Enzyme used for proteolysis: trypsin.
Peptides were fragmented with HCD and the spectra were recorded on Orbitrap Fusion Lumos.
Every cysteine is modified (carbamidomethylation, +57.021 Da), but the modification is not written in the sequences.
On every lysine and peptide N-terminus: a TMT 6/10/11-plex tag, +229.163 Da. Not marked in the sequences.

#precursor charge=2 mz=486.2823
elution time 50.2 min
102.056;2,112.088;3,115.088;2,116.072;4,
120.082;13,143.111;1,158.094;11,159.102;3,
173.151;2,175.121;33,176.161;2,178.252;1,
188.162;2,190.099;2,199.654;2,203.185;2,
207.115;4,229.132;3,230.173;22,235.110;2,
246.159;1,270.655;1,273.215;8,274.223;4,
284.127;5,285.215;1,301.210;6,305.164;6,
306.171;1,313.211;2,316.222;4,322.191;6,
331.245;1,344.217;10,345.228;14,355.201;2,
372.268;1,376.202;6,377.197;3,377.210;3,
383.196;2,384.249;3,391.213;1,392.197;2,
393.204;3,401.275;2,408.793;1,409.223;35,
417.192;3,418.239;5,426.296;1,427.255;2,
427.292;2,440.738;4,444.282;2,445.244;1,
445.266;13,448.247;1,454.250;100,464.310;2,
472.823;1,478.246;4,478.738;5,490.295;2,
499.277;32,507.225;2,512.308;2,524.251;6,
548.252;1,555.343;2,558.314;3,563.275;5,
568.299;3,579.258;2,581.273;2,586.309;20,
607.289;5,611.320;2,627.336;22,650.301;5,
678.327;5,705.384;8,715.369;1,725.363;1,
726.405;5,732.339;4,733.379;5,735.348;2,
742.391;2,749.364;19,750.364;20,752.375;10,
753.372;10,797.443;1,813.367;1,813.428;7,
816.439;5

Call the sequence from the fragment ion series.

A neutral mass of 970.550 Da follows from the precursor at m/z 486.2823 with charge 2+.

y series | from C-terminus | start H2O + H+ (19.018):
y1 175.121: +156.103 = R
y2 246.159: +71.038 = A
y3 345.228: +99.069 = V
The last y ion falls 626.33 short of MH+, which corresponds to residues not identified by this step

Beginning at a proton (1.007), read the b ions from the N-terminus:
b1 344.217: +343.210 = N with the terminal +229.16
b3 512.308: +168.091 = maybe A + P; order not shown
b4 627.336: +115.028 = D
b5 726.405: +99.069 = V
b6 797.443: +71.038 = A
Spacing between the final b ion and MH+ minus water: 156.10 = R

Result: N(168.091 Da)DVAR, incomplete where a mass is shown.

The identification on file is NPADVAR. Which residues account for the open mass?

PA accounts for the 168.091 gap (calc. 168.090).
The whole peptide comes to 970.540 Da, against 970.550 measured.

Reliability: very likely, 95%
Marked peaks:
immonium R-17: 112.088
y1-17: 158.094
y1: 175.121
y2-17: 229.132
cleaved tag: 230.173
y2: 246.159
a1: 316.222
b1: 344.217
y3: 345.228
b3: 512.308
y6-17: 611.320
b4: 627.336
b5: 726.405
b6: 797.443